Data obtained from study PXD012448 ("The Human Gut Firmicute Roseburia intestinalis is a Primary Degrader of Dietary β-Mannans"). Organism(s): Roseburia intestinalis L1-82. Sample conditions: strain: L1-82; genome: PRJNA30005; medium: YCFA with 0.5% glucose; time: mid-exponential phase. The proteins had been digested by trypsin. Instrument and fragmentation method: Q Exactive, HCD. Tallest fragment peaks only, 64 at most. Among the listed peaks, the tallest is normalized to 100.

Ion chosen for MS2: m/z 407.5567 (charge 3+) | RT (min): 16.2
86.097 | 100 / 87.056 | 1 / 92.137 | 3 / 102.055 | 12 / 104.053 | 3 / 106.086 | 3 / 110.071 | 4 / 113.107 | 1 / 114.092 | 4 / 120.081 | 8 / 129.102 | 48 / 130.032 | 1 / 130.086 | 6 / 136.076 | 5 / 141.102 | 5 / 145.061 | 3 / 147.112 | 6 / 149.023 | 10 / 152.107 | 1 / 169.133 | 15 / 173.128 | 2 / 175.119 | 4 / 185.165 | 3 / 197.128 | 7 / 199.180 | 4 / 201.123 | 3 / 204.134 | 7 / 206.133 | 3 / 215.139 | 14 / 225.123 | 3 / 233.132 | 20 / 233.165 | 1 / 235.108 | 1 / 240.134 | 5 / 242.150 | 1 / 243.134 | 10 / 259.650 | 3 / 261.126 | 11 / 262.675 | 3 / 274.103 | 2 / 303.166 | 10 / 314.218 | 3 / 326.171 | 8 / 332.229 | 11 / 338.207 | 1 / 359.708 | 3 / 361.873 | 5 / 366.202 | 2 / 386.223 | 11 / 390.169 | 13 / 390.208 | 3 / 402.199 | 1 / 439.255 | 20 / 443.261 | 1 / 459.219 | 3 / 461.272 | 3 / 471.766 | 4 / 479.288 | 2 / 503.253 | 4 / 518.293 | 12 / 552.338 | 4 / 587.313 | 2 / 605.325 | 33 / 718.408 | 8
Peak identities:
86.10	imm L/I
102.06	imm E
104.05	imm M
129.10	y1-H2O
130.09	y1-NH3
145.06	SG internal
147.11	y1
173.13	IS-CO internal
197.13	b2-CH4SO
201.12	IS internal
204.13	y2
215.14	IE-CO internal
225.12	IE-H2O internal
233.13	a2
243.13	IE internal
259.65	y5 2+
261.13	b2
274.10	SGE internal
303.17	y6 2+
314.22	y3-H2O
326.17	b3-CH4SO
332.23	y3
359.71	y7 2+
386.22	parent-CH4SO 3+
390.17	b3
402.20	SGEK internal
439.26	b4-CH4SO
443.26	y4-H2O
461.27	y4
471.77	y9-H2O 2+
503.25	b4
518.29	y5
552.34	b5-CH4SO
587.31	y6-H2O
605.33	y6
718.41	y7
Peptide call: M(ox)IEIISGEKGK (confidence 99%)
Monoisotopic mass: 1219.6482 Da; Matched intensity: 80%; Bonds covered: 9 of 10; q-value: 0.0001